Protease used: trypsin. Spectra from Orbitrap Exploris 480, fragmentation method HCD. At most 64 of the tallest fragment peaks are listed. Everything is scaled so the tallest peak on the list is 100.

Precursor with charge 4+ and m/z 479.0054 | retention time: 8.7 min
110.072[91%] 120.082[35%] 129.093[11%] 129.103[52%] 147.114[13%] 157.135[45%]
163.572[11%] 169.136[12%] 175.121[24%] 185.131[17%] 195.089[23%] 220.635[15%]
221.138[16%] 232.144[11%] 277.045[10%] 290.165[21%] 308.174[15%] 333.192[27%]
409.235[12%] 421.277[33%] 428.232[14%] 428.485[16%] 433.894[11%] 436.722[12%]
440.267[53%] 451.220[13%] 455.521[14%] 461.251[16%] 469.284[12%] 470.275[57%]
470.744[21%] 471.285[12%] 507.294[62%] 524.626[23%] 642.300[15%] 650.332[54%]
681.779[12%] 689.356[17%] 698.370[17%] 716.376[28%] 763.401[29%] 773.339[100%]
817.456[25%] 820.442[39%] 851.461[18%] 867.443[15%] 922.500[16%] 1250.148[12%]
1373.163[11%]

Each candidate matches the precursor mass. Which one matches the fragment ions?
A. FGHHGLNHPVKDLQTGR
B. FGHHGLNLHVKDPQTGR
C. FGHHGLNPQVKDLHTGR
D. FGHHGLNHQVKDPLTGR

A - FGHHGLNHPVKDLQTGR. The counts of b and y ions that match are 9 for A, 5 for B, 5 for C and 5 for D.

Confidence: 0.99
Annotation: imm(H) (110.072), y9²⁺ (507.294), imm(F) (120.082), y3 (333.192), y7 (817.456), y1 (175.121), y14³⁺ (524.626), y6 (689.356), y4 (461.251), int HGL (308.174), y7²⁺ (409.235), y2 (232.144)